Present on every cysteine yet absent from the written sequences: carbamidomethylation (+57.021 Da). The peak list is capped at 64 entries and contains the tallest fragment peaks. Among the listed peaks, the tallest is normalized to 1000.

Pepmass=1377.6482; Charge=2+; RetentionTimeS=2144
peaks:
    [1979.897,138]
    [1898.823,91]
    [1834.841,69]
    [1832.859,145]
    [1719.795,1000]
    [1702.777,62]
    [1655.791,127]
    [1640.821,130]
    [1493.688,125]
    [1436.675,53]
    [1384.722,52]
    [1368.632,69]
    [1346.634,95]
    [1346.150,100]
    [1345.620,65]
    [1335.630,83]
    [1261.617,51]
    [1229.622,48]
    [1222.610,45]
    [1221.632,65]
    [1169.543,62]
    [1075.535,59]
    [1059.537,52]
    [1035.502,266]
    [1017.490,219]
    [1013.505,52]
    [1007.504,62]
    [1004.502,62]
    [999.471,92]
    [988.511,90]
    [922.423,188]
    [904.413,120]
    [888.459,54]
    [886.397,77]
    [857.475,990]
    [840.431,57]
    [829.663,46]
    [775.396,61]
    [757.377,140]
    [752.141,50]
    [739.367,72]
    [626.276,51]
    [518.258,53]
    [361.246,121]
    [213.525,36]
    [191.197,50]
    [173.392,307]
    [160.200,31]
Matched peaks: y3 (361.246); y8 (857.475); y9 (988.511); y10 (1059.537); y12 (1335.630); y13 (1436.675); y14 (1493.688); y16 (1719.795); y17 (1832.859); y18 (1979.897); y22^2 (1169.543); b8 (775.396); b9 (922.423); b10 (1035.502); b12 (1261.617); y8-17 (840.431); y16-64 (1655.791); y16-17 (1702.777); b8-18 (757.377); b9-18 (904.413); b10-18 (1017.490); a10 (1007.504); prec-18^2 (1368.632)
Candidate peptides:
1. TTDVTGSIM[Oxidation]LPEGTEM[Oxidation]AMPGDNITIK | low
2. TTDVTGSIM[Oxidation]LPEGTEMAM[Oxidation]PGDNITIK | very low
Localization is not certain.
Protein match: Elongation factor Tu (tuf, A0A0D8FWX0)
Protein positions: 336-361
Observed mass: 2753.282 Da

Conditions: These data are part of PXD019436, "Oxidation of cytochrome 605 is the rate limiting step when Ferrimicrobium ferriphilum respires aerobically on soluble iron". Sample from Ferrimicrobium acidiphilum DSM 19497. The sample: run type: fraction series; strain: DSM 19497; material: cells; fraction: basic reverse phase fraction 10. Protein cleavage by trypsin. Data were collected with HCD fragmentation on Orbitrap Fusion.